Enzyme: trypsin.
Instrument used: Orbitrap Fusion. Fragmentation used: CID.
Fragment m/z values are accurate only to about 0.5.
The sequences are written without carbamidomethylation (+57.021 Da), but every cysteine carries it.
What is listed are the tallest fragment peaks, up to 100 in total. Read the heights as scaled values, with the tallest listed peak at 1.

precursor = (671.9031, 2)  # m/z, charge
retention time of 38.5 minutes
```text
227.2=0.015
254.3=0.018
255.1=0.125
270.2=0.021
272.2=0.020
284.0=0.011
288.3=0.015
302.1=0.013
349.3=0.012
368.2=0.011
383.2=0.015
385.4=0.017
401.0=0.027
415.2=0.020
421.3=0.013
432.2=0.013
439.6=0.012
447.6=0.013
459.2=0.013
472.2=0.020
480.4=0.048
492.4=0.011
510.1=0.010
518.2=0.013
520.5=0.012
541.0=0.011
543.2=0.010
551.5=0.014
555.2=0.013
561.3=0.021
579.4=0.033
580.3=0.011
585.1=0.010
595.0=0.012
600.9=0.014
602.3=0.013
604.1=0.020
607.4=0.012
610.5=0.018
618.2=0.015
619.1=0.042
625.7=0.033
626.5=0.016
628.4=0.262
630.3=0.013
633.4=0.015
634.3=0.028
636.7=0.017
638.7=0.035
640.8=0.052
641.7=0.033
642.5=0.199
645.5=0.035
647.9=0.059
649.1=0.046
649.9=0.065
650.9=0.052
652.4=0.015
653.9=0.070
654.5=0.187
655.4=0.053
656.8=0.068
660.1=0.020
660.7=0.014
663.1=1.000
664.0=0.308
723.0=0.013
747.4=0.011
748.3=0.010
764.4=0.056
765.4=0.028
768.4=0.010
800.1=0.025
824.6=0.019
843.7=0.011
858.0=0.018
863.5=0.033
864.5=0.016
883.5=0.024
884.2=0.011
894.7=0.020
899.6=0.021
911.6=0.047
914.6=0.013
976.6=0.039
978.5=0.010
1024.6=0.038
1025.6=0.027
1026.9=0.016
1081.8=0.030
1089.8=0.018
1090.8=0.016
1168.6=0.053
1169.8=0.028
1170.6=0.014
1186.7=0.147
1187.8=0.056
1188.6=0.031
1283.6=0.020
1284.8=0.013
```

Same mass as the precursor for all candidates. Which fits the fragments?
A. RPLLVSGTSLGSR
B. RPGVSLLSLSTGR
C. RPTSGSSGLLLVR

Answer: A

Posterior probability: 0.99
Assigned peaks:
m/z 764.4: y8
m/z 863.5: y9
m/z 976.6: y10
m/z 1186.7: y12
m/z 480.4: b4
m/z 579.4: b5
m/z 911.6: b9
m/z 1024.6: b10
m/z 1081.8: b11
m/z 663.1: precursor-18^2+
m/z 580.3: b5 iso1
m/z 765.4: y8 iso1
m/z 864.5: y9 iso1
m/z 1025.6: b10 iso1
m/z 1187.8: y12 iso1